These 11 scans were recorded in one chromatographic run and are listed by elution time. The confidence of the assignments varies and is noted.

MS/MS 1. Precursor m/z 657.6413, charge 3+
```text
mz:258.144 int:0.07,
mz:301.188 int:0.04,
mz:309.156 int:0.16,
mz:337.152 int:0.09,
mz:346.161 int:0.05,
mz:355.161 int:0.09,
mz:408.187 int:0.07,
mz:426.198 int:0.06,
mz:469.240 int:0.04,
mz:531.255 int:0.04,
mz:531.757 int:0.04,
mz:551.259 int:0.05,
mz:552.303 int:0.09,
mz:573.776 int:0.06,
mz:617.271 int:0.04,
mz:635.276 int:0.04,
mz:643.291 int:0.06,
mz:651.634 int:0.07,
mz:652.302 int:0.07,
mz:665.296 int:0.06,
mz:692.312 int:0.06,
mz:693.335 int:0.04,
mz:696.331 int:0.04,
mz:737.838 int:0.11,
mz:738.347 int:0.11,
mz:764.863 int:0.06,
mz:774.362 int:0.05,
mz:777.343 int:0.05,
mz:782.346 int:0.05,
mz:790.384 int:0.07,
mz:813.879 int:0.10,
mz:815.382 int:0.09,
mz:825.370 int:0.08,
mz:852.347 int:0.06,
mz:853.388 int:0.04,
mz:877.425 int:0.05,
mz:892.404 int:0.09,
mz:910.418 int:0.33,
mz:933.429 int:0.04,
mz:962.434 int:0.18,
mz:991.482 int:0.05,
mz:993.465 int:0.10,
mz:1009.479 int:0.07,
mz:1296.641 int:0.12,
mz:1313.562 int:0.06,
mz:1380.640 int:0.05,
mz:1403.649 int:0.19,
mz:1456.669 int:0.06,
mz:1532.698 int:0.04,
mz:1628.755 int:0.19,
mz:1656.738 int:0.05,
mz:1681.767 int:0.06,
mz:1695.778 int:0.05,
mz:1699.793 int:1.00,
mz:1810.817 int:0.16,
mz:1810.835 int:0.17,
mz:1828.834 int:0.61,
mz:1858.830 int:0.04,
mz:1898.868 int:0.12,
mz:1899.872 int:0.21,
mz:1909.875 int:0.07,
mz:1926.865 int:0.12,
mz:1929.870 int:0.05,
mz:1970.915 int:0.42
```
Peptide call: AAEAT(-h2o)AAGAEHVGADDLYEK
Assignment confidence: 0.75
Close rivals: AAE(-h2o)ATAAGAEHVGADDLYEK (0.10)
Taxon: Caulobacter vibrioides | Measured neutral mass: 1969.902 Da
Identified fragments for the first candidate:
* 552.303 = y4
* 853.388 = y7 +ADD
* 910.418 = y8 +G
* 1009.479 = y9 +V
* 573.776 = y10^2+ +H
* 1403.649 = y13 +GAE
* 737.838 = y14^2+ +A
* 1628.755 = y16 +T(-h2o)A
* 1699.793 = y17 +A
* 1828.834 = y18 +E
* 1899.872 = y19 +A
* 426.198 = b5
* 696.331 = b9
* 825.370 = b10 +E
* 962.434 = b11 +H
* 531.255 = b12^2+ +V
* 1532.698 = b17
* 258.144 = y2-H2O
* 892.404 = y8-H2O
* 991.482 = y9-H2O
* 665.296 = y12-NH3^2+
* 1456.669 = y14-H2O
* 1681.767 = y17-H2O
* 1810.817 = y18-H2O
* 408.187 = b5-H2O
* 651.634 = p-H2O^3+
* 1970.915 = p
* 355.161 = internal AEAT(-h2o)
* 531.757 = b12^2+ isotope

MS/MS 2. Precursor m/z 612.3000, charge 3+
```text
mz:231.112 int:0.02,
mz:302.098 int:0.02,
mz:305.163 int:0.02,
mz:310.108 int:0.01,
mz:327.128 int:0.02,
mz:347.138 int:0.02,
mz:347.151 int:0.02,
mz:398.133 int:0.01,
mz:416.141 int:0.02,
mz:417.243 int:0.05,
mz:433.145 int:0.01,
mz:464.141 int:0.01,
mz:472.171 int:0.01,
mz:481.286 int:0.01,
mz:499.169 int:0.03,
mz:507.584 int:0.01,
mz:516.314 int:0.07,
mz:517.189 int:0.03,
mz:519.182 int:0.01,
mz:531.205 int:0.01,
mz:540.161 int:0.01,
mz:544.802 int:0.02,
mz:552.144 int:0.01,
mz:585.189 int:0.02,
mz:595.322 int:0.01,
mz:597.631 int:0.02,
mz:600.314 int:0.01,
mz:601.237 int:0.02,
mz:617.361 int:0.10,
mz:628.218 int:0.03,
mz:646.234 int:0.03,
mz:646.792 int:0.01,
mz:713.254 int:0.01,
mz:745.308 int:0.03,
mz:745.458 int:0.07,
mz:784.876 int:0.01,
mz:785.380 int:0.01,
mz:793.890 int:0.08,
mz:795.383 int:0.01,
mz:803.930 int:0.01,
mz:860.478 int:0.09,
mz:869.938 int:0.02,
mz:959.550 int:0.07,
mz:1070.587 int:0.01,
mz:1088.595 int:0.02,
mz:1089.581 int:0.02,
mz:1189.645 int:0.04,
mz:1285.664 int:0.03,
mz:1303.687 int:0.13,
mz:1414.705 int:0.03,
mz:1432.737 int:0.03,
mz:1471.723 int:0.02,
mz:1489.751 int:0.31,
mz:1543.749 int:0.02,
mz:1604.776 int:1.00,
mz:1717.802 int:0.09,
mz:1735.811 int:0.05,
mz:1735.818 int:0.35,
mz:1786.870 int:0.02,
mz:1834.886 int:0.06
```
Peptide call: VMDGENTEVDKTVIER
Assignment confidence: 0.99
Taxon: Caulobacter vibrioides | Measured neutral mass: 1833.878 Da | Residues the ladder does not order: I14-R16
Identified fragments:
* 417.243 = y3 +IER
* 516.314 = y4 +V
* 617.361 = y5 +T
* 745.458 = y6 +K
* 860.478 = y7 +D
* 959.550 = y8 +V
* 1088.595 = y9 +E
* 544.802 = y9^2+
* 1189.645 = y10 +T
* 595.322 = y10^2+
* 1303.687 = y11 +N
* 1432.737 = y12 +E
* 1489.751 = y13 +G
* 1604.776 = y14 +D
* 1735.818 = y15 +M
* 1070.587 = y9-H2O
* 1285.664 = y11-H2O
* 1414.705 = y12-H2O
* 1471.723 = y13-H2O
* 793.890 = y14-H2O^2+
* 1717.802 = y15-H2O
* 1834.886 = p
* 302.098 = internal DGE
* 416.141 = internal DGEN

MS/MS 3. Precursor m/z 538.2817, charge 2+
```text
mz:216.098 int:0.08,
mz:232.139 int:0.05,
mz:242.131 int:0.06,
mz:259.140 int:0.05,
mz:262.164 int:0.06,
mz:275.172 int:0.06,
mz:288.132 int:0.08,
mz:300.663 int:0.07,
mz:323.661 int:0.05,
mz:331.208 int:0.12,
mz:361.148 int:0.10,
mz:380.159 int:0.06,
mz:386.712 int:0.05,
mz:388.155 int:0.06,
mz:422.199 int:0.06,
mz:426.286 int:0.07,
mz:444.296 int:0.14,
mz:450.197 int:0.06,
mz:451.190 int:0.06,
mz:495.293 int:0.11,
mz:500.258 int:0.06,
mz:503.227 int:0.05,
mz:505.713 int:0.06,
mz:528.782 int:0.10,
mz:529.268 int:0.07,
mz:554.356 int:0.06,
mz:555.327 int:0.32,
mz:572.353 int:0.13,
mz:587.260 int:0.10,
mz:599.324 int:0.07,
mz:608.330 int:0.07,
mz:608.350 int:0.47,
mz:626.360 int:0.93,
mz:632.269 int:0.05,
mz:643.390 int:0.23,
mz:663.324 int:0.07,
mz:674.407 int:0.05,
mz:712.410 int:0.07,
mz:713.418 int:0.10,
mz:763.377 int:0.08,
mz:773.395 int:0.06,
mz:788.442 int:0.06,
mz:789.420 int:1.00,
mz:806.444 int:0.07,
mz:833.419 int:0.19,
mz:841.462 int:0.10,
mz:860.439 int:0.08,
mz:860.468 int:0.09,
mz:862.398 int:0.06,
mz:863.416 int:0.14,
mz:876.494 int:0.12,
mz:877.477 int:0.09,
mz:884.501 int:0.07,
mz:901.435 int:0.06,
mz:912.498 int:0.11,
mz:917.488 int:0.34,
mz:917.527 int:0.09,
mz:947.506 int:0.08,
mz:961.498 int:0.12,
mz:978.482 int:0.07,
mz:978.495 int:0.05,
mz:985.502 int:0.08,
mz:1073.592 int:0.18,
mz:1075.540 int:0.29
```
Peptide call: no peptide assigned
Measured neutral mass: 1074.549 Da

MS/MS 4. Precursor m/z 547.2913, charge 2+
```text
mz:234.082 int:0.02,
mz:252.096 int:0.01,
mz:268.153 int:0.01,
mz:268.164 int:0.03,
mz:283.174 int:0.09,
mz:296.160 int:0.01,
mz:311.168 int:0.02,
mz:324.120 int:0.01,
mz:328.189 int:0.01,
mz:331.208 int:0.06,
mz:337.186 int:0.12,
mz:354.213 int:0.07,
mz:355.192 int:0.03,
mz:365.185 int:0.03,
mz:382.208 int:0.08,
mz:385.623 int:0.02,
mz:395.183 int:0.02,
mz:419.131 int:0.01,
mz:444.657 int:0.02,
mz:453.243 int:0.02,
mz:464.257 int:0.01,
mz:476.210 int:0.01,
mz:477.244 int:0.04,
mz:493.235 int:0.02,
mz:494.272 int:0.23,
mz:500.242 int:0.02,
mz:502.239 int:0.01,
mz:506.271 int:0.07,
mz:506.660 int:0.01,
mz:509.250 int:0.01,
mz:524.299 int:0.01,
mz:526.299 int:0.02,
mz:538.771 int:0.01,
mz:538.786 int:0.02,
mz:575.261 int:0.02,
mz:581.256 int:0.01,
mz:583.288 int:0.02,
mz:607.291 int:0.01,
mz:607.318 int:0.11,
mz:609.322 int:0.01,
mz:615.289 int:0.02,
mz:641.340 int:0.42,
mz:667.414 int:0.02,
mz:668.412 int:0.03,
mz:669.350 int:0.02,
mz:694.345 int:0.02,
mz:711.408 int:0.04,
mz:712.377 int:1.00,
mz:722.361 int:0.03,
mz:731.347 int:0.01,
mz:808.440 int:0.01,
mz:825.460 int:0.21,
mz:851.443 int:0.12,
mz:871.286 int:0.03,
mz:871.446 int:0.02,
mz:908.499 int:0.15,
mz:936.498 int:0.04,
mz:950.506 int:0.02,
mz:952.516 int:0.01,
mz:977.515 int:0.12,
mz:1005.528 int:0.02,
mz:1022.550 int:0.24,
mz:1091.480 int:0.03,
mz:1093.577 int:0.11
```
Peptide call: ANT(-h2o)IAFYGVR
Assignment confidence: 0.90
Taxon: Caulobacter vibrioides | Measured neutral mass: 1092.568 Da | Residues the ladder does not order: G8-R10
Identified fragments:
* 331.208 = y3 +GVR
* 494.272 = y4 +Y
* 641.340 = y5 +F
* 712.377 = y6 +A
* 825.460 = y7 +I
* 908.499 = y8 +T(-h2o)
* 1022.550 = y9 +N
* 382.208 = b4
* 453.243 = b5 +A
* 477.244 = y4-NH3
* 808.440 = y7-NH3
* 252.096 = b3-NH3
* 365.185 = b4-NH3
* 583.288 = b6-NH3
* 354.213 = a4
* 1093.577 = p
* 268.164 = internal T(-h2o)IA
* 311.168 = internal NT(-h2o)I

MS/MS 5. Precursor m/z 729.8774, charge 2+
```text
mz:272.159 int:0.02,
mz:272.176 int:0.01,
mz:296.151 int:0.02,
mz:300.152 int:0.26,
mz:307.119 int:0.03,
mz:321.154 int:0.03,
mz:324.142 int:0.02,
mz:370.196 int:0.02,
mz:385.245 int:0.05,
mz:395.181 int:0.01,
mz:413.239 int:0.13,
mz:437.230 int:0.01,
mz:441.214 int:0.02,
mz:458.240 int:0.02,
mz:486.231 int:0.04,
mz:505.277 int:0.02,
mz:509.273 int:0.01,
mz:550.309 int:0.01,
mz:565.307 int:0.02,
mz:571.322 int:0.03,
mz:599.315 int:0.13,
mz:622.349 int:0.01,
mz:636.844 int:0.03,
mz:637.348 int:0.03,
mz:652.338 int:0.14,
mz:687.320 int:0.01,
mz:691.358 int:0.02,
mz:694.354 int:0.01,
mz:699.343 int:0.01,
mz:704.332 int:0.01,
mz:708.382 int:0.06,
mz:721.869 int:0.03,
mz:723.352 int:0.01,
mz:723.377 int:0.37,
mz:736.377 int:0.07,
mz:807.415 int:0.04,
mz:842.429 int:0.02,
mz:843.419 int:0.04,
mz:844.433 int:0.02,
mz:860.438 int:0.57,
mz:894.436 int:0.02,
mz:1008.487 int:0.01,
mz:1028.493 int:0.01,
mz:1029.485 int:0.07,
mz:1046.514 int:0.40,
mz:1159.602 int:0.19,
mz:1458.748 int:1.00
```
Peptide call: ADILWHASNLYR
Assignment confidence: 0.99
Taxon: Caulobacter vibrioides | Measured neutral mass: 1457.740 Da | Residues the ladder does not order: L10-R12
Identified fragments:
* 565.307 = y4
* 652.338 = y5 +S
* 723.377 = y6 +A
* 860.438 = y7 +H
* 1046.514 = y8 +W
* 1159.602 = y9 +L
* 636.844 = y10^2+ +I
* 694.354 = y11^2+ +D
* 300.152 = b3 +ADI
* 413.239 = b4 +L
* 599.315 = b5 +W
* 736.377 = b6 +H
* 807.415 = b7 +A
* 894.436 = b8 +S
* 1008.487 = b9 +N
* 321.154 = y2-NH3
* 842.429 = y7-H2O
* 843.419 = y7-NH3
* 1028.493 = y8-H2O
* 1029.485 = y8-NH3
* 272.159 = a3
* 385.245 = a4
* 571.322 = a5
* 708.382 = a6
* 1458.748 = p
* 296.151 = internal WH-CO
* 324.142 = internal WH
* 395.181 = internal WHA
* 437.230 = internal LWH
* 550.309 = internal ILWH
* 637.348 = y10^2+ isotope

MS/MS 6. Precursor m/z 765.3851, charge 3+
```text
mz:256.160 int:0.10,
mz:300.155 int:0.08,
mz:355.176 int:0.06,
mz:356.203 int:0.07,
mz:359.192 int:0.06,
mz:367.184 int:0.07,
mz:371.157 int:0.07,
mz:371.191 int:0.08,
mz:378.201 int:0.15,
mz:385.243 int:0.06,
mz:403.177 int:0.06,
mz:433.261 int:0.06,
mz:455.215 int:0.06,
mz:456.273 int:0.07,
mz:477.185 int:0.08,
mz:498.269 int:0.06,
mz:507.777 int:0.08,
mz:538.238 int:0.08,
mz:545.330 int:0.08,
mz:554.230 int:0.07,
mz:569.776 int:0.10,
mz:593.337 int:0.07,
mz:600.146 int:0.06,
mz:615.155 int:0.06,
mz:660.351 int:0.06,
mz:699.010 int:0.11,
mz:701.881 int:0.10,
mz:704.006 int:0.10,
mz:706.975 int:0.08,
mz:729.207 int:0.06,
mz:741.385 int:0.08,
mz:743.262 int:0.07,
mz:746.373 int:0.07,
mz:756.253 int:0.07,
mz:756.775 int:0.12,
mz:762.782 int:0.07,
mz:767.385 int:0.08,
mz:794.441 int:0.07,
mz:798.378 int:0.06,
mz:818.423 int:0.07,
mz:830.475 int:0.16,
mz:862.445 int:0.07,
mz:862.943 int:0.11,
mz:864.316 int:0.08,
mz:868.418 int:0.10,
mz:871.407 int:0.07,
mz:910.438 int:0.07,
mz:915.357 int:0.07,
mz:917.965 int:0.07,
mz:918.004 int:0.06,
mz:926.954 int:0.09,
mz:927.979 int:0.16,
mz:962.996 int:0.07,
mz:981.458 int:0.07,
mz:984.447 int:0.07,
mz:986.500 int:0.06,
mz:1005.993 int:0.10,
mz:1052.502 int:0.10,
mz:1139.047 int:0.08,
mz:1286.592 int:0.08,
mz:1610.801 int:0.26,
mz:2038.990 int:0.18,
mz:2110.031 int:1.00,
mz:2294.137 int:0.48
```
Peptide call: ALADAEIEYHDHVSPTIWVK
Assignment confidence: 0.90
Taxon: Caulobacter vibrioides | Measured neutral mass: 2293.133 Da | Residues the ladder does not order: A1-L2, Y9-V13, S14-K20
Identified fragments:
* 830.475 = y7
* 741.385 = y12^2+
* 1610.801 = y13 +E
* 862.445 = y14^2+ +I
* 926.954 = y15^2+ +E
* 2038.990 = y17 +DA
* 2110.031 = y18 +A
* 371.191 = b4
* 456.273 = y8-H2O^2+
* 917.965 = y15-H2O^2+
* 2294.137 = p
* 300.155 = internal LAD
* 498.269 = internal PTIW
* 862.943 = y14^2+ isotope

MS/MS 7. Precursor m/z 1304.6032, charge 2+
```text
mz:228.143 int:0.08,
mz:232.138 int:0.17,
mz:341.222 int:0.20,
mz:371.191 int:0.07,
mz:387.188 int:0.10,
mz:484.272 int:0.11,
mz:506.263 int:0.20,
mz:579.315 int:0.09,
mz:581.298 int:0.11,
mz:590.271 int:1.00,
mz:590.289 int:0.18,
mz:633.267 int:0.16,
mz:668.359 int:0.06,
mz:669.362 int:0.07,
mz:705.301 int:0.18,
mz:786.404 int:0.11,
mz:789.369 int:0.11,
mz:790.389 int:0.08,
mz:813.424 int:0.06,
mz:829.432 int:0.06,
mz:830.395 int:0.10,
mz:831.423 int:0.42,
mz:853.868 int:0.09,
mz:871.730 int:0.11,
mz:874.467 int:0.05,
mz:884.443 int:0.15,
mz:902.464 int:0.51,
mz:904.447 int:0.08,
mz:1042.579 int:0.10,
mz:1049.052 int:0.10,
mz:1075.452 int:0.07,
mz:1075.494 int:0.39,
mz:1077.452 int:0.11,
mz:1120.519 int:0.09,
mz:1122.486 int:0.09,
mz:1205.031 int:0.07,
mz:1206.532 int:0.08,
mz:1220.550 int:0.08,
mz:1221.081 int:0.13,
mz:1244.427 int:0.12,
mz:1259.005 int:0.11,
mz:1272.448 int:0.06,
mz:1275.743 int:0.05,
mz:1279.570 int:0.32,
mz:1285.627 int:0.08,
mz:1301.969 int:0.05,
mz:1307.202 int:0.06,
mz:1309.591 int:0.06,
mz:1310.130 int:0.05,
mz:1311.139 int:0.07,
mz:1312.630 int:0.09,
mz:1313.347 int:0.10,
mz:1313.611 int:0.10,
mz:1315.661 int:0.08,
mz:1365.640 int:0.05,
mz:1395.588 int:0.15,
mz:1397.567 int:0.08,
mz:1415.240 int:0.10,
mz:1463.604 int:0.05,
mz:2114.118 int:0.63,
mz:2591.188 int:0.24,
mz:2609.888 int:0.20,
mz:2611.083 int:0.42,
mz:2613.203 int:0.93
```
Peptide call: APSIGELYAPQSN(deam)GFPTATDPC(cam)SAR
Assignment confidence: 0.80
Close rivals: APSIGELYAPQ(deam)SNGFPTATDPC(cam)SAR (0.05)
Taxon: Caulobacter vibrioides | Measured neutral mass: 2607.192 Da
Identified fragments for the first candidate:
* 590.271 = y5
* 705.301 = y6 +D
* 1075.494 = y10
* 1279.570 = y12 +GF
* 853.868 = y16^2+
* 1120.519 = y21^2+
* 1220.550 = y23^2+ +SI
* 668.359 = b7
* 831.423 = b8 +Y
* 902.464 = b9 +A
* 228.143 = y2-H2O
* 1463.604 = y14-H2O
* 813.424 = b8-H2O
* 884.443 = b9-H2O
* 1312.630 = b13-NH3
* 874.467 = a9
* 371.191 = internal PTAT
* 387.188 = internal SIGE

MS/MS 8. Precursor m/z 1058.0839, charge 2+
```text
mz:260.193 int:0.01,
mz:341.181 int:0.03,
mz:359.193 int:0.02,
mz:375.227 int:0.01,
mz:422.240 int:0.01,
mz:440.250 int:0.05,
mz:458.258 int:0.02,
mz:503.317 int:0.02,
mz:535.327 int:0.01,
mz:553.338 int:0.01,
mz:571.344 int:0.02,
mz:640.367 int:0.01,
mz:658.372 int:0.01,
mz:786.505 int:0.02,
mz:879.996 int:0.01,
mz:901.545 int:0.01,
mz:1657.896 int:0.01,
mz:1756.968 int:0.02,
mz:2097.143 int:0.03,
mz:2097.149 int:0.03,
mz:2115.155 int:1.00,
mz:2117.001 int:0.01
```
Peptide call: ASVTVISGQEIEDGLIKDIK
Assignment confidence: 0.90
Taxon: Caulobacter vibrioides | Measured neutral mass: 2114.153 Da | Residues the ladder does not order: A1-T4, G8-E12, G14-I16, I19-K20
Identified fragments:
* 260.193 = y2 +IK
* 375.227 = y3 +D
* 503.317 = y4 +K
* 786.505 = y7 +GLI
* 901.545 = y8 +D
* 1657.896 = y15
* 1756.968 = y16 +V
* 359.193 = b4
* 458.258 = b5 +V
* 571.344 = b6 +I
* 658.372 = b7 +S
* 341.181 = b4-H2O
* 440.250 = b5-H2O
* 553.338 = b6-H2O
* 640.367 = b7-H2O
* 2115.155 = p

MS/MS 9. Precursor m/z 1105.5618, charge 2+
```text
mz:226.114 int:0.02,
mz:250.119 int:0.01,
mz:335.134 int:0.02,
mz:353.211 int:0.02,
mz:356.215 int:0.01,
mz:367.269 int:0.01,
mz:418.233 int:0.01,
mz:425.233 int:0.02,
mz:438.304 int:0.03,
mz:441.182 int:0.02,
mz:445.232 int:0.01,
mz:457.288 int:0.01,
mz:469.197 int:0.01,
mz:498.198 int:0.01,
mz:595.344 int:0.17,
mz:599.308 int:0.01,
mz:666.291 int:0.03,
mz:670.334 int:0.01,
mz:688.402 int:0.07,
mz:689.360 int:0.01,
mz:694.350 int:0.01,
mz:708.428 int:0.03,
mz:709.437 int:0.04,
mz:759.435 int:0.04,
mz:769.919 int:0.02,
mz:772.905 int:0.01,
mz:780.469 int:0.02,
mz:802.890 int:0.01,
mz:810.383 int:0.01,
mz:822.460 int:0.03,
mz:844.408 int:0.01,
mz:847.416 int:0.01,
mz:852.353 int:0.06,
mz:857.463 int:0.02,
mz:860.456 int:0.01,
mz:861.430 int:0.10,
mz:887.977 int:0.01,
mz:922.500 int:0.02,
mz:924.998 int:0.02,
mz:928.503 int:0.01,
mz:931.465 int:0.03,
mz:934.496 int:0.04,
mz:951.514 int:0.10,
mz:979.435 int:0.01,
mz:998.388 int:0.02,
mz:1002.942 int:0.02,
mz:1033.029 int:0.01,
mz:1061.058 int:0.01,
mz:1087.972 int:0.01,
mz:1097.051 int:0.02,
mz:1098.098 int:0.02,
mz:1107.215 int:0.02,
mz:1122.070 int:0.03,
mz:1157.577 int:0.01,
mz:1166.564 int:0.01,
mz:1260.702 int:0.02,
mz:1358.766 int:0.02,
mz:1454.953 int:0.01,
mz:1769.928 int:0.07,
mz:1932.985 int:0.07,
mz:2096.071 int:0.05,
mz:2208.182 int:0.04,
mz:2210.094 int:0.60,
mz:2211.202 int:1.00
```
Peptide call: NYYGPAN(deam)ATLVLAGDISAAEAK
Assignment confidence: 0.70
Measured neutral mass: 2209.109 Da
Identified fragments:
* 418.233 = y4
* 861.430 = y9
* 1358.766 = y14
* 772.905 = y16^2+ +N(deam)A
* 1769.928 = y19 +GPA
* 1932.985 = y20 +Y
* 2096.071 = y21 +Y
* 441.182 = b3 +NYY
* 498.198 = b4 +G
* 666.291 = b6 +PA
* 852.353 = b8 +N(deam)A
* 844.408 = y9-NH3
* 250.119 = a2
* 1097.051 = p-NH3^2+
* 2210.094 = p

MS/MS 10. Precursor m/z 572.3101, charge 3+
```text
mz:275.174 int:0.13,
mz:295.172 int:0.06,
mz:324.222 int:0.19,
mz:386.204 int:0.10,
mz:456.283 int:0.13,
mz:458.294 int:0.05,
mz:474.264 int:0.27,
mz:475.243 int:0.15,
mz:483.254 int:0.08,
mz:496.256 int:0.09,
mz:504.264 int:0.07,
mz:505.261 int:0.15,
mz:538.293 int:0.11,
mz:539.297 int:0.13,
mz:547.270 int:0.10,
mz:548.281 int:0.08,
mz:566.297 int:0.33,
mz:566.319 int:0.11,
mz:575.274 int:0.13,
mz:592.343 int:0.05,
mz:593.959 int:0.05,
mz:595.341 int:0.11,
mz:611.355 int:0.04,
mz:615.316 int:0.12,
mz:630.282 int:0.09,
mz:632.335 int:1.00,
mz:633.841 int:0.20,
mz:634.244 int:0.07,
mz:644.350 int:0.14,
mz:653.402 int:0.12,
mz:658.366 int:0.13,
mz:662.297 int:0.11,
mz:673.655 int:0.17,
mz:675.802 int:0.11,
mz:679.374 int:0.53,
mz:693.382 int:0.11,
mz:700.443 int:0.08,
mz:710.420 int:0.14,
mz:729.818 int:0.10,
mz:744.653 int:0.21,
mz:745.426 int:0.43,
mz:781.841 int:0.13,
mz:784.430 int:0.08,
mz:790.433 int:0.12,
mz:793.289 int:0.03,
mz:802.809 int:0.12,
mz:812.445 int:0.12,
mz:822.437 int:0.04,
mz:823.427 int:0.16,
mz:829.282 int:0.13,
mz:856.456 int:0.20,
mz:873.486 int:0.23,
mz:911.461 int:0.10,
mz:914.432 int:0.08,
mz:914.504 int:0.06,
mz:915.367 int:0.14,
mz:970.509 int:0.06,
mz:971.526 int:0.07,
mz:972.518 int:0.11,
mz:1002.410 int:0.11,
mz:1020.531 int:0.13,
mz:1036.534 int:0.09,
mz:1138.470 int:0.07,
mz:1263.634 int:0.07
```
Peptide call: PVSPNAIYQLSAALDR
Assignment confidence: 0.90
Taxon: Caulobacter vibrioides | Measured neutral mass: 1713.908 Da | Residues the ladder does not order: P1-A6, S11-A12, A13-R16
Identified fragments:
* 474.264 = y4
* 632.335 = y6 +SA
* 745.426 = y7 +L
* 873.486 = y8 +Q
* 1036.534 = y9 +Y
* 566.297 = b6
* 679.374 = b7 +I
* 970.509 = b9 +YQ
* 386.204 = y3-NH3
* 615.316 = y6-NH3
* 856.456 = y8-NH3
* 566.319 = y10-H2O^2+
* 548.281 = b6-H2O

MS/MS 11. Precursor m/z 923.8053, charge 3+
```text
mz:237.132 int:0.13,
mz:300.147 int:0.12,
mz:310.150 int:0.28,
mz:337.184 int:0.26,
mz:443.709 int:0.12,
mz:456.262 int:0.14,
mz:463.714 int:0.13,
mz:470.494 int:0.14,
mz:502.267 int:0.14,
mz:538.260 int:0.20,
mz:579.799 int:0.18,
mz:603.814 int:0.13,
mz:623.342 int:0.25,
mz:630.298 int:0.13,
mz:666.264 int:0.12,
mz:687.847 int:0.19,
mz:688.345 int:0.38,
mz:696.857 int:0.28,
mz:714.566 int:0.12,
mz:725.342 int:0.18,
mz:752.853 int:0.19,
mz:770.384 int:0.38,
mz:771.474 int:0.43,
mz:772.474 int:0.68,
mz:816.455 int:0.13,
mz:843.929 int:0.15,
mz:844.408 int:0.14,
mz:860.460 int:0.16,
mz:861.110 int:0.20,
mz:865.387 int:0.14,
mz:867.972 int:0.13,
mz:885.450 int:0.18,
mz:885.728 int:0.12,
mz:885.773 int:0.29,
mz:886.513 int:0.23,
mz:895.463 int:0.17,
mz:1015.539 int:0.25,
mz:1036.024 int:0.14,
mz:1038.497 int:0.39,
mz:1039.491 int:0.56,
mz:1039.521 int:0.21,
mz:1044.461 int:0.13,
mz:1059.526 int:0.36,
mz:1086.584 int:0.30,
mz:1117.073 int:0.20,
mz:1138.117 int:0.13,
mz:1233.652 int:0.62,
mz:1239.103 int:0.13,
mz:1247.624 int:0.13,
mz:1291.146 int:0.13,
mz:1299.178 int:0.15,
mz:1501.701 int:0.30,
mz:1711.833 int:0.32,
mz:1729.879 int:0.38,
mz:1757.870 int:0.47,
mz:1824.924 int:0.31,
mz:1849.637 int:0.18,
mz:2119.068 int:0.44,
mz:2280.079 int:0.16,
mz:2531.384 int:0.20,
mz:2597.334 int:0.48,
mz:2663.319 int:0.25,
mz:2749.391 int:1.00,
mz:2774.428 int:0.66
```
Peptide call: unknown
Measured neutral mass: 2768.394 Da

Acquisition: The sample was prepared from Caulobacter vibrioides NA1000. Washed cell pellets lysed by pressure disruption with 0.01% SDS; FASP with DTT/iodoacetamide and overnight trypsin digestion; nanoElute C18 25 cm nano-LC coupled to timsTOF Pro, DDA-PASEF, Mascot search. The sample: strain: NA1000; material: whole cells. Digest: trypsin. Instrument for these spectra: timsTOF Pro.